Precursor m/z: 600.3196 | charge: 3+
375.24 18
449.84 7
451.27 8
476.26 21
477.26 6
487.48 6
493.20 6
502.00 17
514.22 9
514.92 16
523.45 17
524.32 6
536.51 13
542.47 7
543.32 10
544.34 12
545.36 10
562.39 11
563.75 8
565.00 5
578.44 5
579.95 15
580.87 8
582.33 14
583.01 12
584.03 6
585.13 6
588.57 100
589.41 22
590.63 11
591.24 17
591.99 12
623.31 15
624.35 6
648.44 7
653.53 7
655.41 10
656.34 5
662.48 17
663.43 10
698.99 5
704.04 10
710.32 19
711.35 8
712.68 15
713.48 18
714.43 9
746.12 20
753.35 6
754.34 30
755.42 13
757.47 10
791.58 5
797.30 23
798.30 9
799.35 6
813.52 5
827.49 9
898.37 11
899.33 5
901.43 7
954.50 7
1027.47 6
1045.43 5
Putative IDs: {"AKNDILVFTSSFTPMK": "near certain, 99%"}
Molecular formula: C82H131N19O24S | Precursor error: +1.9 ppm | Intensity explained: 52% | Cleavages seen: 8 of 15 | Protein match: Glutathione reductase (KP509_39G000500, A0A8T2PXQ2) | Location: 390-405 | Residues the ladder does not order: A1-L6, P14-K16
Identified fragments: 375.24 [y3]; 476.26 [y4]; 623.31 [y5]; 710.32 [y6]; 797.30 [y7]; 898.37 [y8]; 449.84 [y8²⁺]; 1045.43 [y9]; 523.45 [y9²⁺]; 655.41 [b6]; 754.34 [b7]; 901.43 [b8]; 451.27 [b8²⁺]; 502.00 [b9²⁺]; 588.57 [b11²⁺]; 662.48 [b12²⁺]; 1027.47 [y9-H2O]; 579.95 [b11-H2O²⁺]; 514.22 [a5 or y9-H2O²⁺]; 477.26 [y4 M+1]; 624.35 [y5 M+1]; 656.34 [b6 M+1]; 711.35 [y6 M+1]; 755.42 [b7 M+1]; 798.30 [y7 M+1]; 899.33 [y8 M+1]

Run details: The specimen is from Ceratopteris richardii. Sample conditions: run type: fraction series; material: frond extract; extract: native extract, size exclusion chromatography. For digestion, trypsin was used. Acquisition was done on Orbitrap Fusion. Low-resolution MS/MS; allow 0.5 m/z on fragment masses.